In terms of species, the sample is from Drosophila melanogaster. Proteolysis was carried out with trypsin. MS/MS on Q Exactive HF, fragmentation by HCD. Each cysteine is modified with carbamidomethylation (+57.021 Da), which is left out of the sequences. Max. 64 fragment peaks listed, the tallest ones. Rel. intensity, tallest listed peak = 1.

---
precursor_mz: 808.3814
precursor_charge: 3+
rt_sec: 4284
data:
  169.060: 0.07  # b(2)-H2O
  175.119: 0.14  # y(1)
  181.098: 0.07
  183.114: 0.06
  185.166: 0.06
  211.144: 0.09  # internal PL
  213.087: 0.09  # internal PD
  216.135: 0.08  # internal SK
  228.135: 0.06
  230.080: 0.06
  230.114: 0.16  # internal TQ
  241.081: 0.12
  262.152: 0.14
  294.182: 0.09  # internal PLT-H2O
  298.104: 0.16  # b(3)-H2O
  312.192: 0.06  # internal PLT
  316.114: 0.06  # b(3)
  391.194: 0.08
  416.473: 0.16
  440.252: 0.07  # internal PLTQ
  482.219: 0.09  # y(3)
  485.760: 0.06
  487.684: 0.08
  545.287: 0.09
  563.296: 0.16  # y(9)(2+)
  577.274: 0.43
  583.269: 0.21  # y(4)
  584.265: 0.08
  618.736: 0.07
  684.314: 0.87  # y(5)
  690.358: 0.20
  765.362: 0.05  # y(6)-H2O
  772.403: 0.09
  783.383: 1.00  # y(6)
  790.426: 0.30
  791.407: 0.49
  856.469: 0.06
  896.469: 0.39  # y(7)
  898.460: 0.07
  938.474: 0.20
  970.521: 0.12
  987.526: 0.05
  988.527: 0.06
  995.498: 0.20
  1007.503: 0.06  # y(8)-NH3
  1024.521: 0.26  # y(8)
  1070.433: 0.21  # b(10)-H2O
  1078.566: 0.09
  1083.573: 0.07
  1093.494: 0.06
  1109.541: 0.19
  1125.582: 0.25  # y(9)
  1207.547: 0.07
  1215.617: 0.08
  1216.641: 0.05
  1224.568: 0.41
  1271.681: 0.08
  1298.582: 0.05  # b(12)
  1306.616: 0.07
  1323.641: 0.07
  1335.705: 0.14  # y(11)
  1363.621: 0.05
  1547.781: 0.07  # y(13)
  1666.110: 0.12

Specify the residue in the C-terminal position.
Arginine, written R.

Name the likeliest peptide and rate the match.
EGEETDSKPDPLTQLVTTFCR (prob. 0.99)

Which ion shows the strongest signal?
Peak m/z 783.383 -> y(6): the last 6 residues (VTTFCR), charge 1+.

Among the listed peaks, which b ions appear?
b3 and b12.

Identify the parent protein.
Ryanodine receptor (RyR, Q24498), residues 3818 to 3838 (not unique: other genes encoding it, 1).

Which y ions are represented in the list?
y1, y3, y4, y5, y6, y7, y8, y9, y11 and y13.